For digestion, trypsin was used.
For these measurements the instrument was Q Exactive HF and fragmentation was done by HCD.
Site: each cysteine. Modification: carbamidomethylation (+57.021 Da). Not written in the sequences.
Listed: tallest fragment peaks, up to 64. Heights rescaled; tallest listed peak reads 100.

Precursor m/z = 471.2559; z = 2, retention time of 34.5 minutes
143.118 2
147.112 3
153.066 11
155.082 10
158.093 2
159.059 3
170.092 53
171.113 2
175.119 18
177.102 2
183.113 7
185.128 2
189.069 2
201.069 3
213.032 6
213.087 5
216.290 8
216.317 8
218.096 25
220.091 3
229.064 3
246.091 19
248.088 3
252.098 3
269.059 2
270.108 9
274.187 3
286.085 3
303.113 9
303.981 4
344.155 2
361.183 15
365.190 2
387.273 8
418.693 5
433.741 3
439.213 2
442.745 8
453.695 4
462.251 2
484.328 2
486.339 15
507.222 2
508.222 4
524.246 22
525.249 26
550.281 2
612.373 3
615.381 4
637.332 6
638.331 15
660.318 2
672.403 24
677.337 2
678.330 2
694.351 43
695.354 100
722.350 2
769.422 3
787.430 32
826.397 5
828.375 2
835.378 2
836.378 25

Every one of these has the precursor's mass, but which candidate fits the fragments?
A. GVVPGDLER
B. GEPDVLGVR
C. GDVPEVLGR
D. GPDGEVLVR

Answer: D, GPDGEVLVR.

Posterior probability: 99%
Fragment annotation: 155.082 is b2+ | 158.093 is y1-NH3+ | 175.119 is y1+ | 252.098 is b3-H2O+ | 270.108 is b3+ | 274.187 is y2+ | 387.273 is y3+ | 433.741 is y8-H2O++ | 442.745 is y8++ | 462.251 is p-H2O++ | 486.339 is y4+ | 615.381 is y5+ | 672.403 is y6+ | 769.422 is y7-H2O+ | 787.430 is y7+